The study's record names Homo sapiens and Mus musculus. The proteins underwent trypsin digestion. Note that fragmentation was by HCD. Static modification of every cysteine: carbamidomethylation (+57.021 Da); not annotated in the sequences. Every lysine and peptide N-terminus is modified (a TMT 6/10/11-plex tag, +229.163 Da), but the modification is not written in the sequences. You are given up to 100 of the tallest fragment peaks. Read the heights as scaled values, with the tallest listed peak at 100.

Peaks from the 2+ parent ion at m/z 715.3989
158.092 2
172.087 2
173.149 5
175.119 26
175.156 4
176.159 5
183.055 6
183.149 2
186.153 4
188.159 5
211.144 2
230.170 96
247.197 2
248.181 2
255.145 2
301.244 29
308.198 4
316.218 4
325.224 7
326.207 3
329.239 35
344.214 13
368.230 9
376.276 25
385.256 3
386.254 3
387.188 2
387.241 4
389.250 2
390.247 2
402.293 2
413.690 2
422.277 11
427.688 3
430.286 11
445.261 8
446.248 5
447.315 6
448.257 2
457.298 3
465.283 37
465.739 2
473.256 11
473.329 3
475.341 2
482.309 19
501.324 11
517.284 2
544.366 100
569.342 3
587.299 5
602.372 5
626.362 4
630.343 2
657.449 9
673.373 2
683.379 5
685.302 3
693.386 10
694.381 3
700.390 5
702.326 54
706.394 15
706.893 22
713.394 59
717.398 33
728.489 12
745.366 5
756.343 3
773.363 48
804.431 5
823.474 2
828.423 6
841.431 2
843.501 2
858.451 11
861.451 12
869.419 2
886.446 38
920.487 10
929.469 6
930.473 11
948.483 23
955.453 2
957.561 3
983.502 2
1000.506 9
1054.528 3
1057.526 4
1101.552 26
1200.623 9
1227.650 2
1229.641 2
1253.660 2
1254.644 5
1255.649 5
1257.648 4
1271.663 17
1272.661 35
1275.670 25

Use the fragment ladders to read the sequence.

With a charge of 2+, the precursor at m/z 715.3989 amounts to 1428.783 Da as a neutral molecule.

y fragments, read from the C-terminus, starting with one water and one proton (19.018):
y1 175.119: +156.101 = R
y3 385.256: +210.137 = a gap that may be L/I + P (this step gives no order)
y4 482.309: +97.053 = P
y5 569.342: +87.033 = S
y6 626.362: +57.020 = G
y7 713.394: +87.032 = S
y8 828.423: +115.029 = D
y9 929.469: +101.046 = T
y10 1000.506: +71.037 = A
y11 1101.552: +101.046 = T
What is left from the last y ion to MH+: 328.24 = V with the terminal +229.16

Stepping through the b ions from the N-terminus, beginning from a proton (1.007):
b1 329.239: +328.232 = V with the terminal +229.16
b2 430.286: +101.047 = T
b3 501.324: +71.038 = A
b4 602.372: +101.048 = T
b5 717.398: +115.026 = D
b6 804.431: +87.033 = S
b7 861.451: +57.020 = G
b8 948.483: +87.032 = S

These singly charged ions give only part of the sequence: VTATDSGSP[210.137]R.

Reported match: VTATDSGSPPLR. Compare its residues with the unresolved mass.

210.137 = PL (calculated 210.137)
The whole peptide comes to 1428.778 Da, against 1428.783 measured.

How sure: confident
Ion assignments: 158.092 y1-NH3, 175.119 y1, 230.170 whole tag, 301.244 a1, 308.198 int. PPL, 329.239 b1, 368.230 y3-NH3, 385.256 y3, 402.293 a2, 430.286 b2, 465.283 y4-NH3, 473.329 a3, 482.309 y4, 501.324 b3, 569.342 y5, 602.372 b4, 626.362 y6, 706.394 prec-H2O++, 706.893 prec-H2O++ iso1, 713.394 y7, 717.398 b5, 804.431 b6, 828.423 y8, 861.451 b7, 920.487 a8, 929.469 y9, 930.473 b8-H2O, 948.483 b8, 1000.506 y10, 1101.552 y11